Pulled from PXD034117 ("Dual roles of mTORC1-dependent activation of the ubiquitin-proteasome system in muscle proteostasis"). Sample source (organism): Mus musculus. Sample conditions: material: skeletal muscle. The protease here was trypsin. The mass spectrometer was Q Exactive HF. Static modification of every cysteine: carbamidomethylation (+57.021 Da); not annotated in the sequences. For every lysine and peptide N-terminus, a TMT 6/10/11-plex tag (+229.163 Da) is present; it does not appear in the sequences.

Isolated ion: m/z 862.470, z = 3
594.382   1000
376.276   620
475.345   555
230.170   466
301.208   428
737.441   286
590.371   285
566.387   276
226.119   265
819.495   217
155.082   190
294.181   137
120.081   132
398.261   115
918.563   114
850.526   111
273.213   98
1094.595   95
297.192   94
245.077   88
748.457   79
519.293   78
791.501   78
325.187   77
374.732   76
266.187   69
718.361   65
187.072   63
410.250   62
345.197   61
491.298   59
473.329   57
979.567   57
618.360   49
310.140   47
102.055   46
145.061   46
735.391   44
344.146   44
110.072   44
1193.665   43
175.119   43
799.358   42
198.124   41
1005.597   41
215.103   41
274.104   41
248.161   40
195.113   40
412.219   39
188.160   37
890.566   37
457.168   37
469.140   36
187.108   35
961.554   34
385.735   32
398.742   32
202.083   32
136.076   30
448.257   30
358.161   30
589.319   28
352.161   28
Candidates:
1. APPVPGAVSGGSGEVDELFDVK, probability 0.99
PTMs: only the fixed ones | Calculated monoisotopic mass: 2584.3790 Da | Share of listed intensity explained: 85% | Bond coverage: 15 of 21 | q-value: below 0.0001 | Source protein: Coatomer subunit epsilon (Cope, O89079) | Precursor neutral mass: 2584.388 Da | Order not fixed by the main ion series: P3-V4, P5-G6, G10-E14
Labelled peaks:
| m/z | ion |
|---|---|
| 102.06 | Imm-E |
| 120.08 | Imm-F |
| 145.06 | int. SG |
| 155.08 | int. PG |
| 187.07 | int. GE |
| 187.11 | int. VS |
| 195.11 | int. PP |
| 202.08 | int. SGG |
| 215.10 | int. VD |
| 226.12 | int. PGA |
| 230.17 | cleaved tag |
| 245.08 | int. DE |
| 273.21 | a1 |
| 274.10 | int. SGE |
| 294.18 | int. PPV |
| 301.21 | b1 |
| 325.19 | int. VPGA |
| 344.15 | int. EVD |
| 358.16 | int. DEL |
| 376.28 | y1 |
| 398.26 | b2 |
| 412.22 | int. PGAVS |
| 448.26 | int. PPVPG |
| 475.35 | y2 |
| 519.29 | int. PPVPGA |
| 566.39 | a4 |
| 590.37 | y3 |
| 594.38 | b4 |
| 737.44 | y4 |
| 748.46 | b6 |
| 791.50 | a7 |
| 819.50 | b7 |
| 850.53 | y5 |
| 890.57 | a8 |
| 918.56 | b8 |
| 961.55 | y6-H2O |
| 979.57 | y6 |
| 1005.60 | b9 |
| 1094.60 | y7 |
| 1193.67 | y8 |